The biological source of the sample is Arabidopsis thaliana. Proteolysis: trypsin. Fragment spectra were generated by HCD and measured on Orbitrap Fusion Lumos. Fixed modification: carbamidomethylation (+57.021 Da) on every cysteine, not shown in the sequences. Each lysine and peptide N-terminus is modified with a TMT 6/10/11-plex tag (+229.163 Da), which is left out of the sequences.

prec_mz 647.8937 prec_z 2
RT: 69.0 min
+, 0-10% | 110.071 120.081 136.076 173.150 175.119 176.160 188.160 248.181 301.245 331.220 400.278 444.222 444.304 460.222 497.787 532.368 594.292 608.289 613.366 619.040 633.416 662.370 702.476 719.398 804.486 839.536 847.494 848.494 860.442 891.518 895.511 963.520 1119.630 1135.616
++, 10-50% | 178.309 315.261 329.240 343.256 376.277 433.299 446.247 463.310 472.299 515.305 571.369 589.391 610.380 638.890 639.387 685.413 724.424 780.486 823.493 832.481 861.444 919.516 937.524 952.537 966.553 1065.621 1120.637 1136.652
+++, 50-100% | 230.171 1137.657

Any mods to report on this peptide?
No.

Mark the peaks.
120.081 is imm. F, 230.171 is whole tag, 301.245 is a_1, 329.240 is b_1, 376.277 is y_1, 400.278 is b_2, 463.310 is y_2, 515.305 is b_3, 633.416 is y_4, 638.890 is precursor-H2O++, 639.387 is precursor-NH3++, 662.370 is b_4, 719.398 is b_5, 780.486 is y_5, 804.486 is a_6, 832.481 is b_6, 891.518 is a_7, 895.511 is y_6, 919.516 is b_7, 966.553 is y_7

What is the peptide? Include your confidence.
VADFGLSK
Match probability: 90%
Competing matches: VADFGISK (5%)

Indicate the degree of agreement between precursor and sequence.
The error is +2.3 ppm relative to the theoretical m/z of 647.8922.

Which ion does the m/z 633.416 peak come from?
Ion y_4 is the peak at m/z 633.416: the last 4 residues (GLSK), charge 1+.

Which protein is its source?
Leucine-rich repeat receptor protein kinase HPCA1 (HPCA1, Q8GZ99), residues 771 to 778 (other genes whose proteins hold it: 40).